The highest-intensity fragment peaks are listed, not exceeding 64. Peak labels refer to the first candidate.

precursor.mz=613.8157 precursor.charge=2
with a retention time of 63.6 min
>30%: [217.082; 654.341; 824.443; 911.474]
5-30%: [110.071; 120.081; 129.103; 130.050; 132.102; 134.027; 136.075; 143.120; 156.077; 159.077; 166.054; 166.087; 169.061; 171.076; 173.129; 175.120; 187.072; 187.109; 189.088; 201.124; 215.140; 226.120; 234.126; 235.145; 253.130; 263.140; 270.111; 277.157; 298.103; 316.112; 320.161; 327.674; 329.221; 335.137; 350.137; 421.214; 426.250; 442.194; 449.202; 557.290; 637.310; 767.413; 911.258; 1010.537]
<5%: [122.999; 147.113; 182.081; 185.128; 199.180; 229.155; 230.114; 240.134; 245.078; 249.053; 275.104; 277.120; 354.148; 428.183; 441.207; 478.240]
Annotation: 175.120 is y1 +R | 426.250 is y4 +GPP | 557.290 is y5 +M | 654.341 is y6 +P | 327.674 is y6^2+ | 767.413 is y7 +L | 824.443 is y8 +G | 911.474 is y9 +S | 1010.537 is y10 +V | 217.082 is b2 +SE | 637.310 is y6-17 | 442.194 is b5-18 | 189.088 is a2 | 187.109 is int(VS)
ID: SEVSGLPMGPPR - 99%
Modifications: none
Elemental formula: C52H87N15O17S
Error: +3.5 ppm
Explained intensity: 43%
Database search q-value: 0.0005
From protein: N-acetylneuraminate lyase (npl, Q6NYR8)
Residues: 271-282
Organism: Danio rerio

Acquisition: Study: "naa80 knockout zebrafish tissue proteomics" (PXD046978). Biological source: Danio rerio. Zebrafish carrying CRISPR knockout alleles of naa80, the actin N-terminal acetyltransferase, were used to test whether Naa80 acetylates actins in vivo. Skeletal muscle, heart and gut from wild-type, heterozygous and homozygous (two allele) adult fish were analysed by shotgun proteomics to read actin N-terminal acetylation status. The sample: material: gut; genotype: wild type. enzyme=trypsin. The instrument in this experiment was Orbitrap Exploris 480; ions were fragmented by HCD.